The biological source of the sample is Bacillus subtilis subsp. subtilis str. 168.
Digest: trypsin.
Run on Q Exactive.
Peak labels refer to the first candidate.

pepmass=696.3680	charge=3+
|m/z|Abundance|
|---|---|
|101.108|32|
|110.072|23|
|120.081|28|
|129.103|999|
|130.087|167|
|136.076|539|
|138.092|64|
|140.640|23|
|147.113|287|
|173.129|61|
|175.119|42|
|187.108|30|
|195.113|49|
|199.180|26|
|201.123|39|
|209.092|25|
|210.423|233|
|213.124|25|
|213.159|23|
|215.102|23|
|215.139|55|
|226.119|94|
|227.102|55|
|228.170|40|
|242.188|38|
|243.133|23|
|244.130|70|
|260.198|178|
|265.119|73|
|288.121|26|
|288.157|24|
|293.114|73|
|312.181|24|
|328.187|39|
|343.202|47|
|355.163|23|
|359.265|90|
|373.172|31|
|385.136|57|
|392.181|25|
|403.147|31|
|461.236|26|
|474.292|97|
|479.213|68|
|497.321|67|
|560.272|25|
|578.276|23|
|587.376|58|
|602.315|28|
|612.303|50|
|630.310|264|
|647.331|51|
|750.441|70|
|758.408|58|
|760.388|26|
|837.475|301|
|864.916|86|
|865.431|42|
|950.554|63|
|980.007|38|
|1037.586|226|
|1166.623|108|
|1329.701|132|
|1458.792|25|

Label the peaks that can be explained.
{"a1": 101.108, "y1-H2O": 129.103, "y1-NH3": 130.087, "immonium Y": 136.076, "y1": 147.113, "int(SL-CO)": 173.129, "int(DV-CO)": 187.108, "int(SL)": 201.123, "int(VL)": 213.159, "int(DV)": 215.102, "b2-H2O": 226.119, "b2-NH3": 227.102, "int(VK)": 228.170, "y2-H2O": 242.188, "b2": 244.130, "y2": 260.198, "int(YE-CO)": 265.119, "int(ESA)": 288.121, "int(SLS)": 288.157, "int(YE)": 293.114, "int(LDV)": 328.187, "b3-H2O": 355.163, "y3": 359.265, "b3": 373.172, "int(YLD)": 392.181, "int(DESA)": 403.147, "b8++": 461.236, "y4": 474.292, "int(SYLD)": 479.213, "b10-H2O++": 560.272, "y5": 587.376, "a6": 602.315, "b6-H2O": 612.303, "b6": 630.310, "y6": 750.441, "b7": 758.408, "y7": 837.475, "b15++": 864.916, "y8": 950.554, "y17++": 980.007, "y9": 1037.586, "y10": 1166.623, "y11": 1329.701}

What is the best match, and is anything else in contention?
KDESAVKYESLSYLDVLK (prob. 99%)

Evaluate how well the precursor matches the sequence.
Theoretical m/z = 696.3684, thus error = -0.6 ppm.